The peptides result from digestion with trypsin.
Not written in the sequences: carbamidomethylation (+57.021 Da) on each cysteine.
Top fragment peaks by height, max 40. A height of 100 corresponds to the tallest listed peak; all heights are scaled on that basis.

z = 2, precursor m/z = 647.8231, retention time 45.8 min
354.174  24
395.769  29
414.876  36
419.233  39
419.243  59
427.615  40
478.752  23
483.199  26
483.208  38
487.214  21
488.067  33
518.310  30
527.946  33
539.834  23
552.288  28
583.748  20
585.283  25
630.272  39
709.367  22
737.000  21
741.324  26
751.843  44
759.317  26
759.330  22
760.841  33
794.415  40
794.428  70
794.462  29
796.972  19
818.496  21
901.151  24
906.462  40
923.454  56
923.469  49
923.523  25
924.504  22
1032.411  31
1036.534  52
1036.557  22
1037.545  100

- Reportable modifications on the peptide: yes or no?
  No modification to report.

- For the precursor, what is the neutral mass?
  M = (m/z − 1.00728) × 2 = 1293.632 Da.

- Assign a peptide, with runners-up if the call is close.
  EELEFEVPFR
How sure: 0.99

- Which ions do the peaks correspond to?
  354.174 b3-H2O+, 419.243 y3+, 483.208 b4-H2O+, 518.310 y4+, 630.272 b5-H2O+, 759.317 b6-H2O+, 794.415 y6+, 923.469 y7+, 1036.557 y8+

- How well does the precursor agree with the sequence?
  The computed m/z is 647.8193; the error is therefore +5.8 ppm.

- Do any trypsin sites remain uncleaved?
  Missed sites: 0.

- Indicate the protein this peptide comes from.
  FACT complex subunit SPT16 (SUPT16H, Q9Y5B9), residues 793 to 802.